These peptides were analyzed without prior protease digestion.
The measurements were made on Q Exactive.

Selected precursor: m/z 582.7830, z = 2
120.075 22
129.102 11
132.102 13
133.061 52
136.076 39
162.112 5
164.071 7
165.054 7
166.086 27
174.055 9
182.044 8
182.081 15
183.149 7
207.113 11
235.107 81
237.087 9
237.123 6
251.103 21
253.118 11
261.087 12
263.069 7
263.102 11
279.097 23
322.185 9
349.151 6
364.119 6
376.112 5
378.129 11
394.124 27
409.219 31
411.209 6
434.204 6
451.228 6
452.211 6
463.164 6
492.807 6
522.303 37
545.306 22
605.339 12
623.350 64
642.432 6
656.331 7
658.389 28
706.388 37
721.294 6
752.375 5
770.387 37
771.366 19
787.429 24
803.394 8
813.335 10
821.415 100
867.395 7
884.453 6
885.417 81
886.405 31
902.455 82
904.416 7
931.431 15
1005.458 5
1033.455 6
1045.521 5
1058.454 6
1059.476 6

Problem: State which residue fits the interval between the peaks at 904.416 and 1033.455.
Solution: Delta = 129.039; match: glutamate (E) (residue mass 129.043).

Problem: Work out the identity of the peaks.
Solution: [(132.102, "y1 +I"), (545.306, "y4 +RQE"), (658.389, "y5 +I"), (787.429, "y6 +E"), (902.455, "y7 +D"), (263.102, "b2 +DF"), (378.129, "b3 +D"), (904.416, "b7"), (1033.455, "b8 +E"), (884.453, "y7-H2O"), (886.405, "b7-H2O"), (235.107, "a2"), (1005.458, "a8")]

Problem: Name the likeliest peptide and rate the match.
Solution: DFDEIRQEI
Posterior probability: 99%

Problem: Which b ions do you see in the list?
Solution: b2, b3, b7 and b8.

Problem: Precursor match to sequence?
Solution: Calculated m/z: 582.7802; error: +4.8 ppm.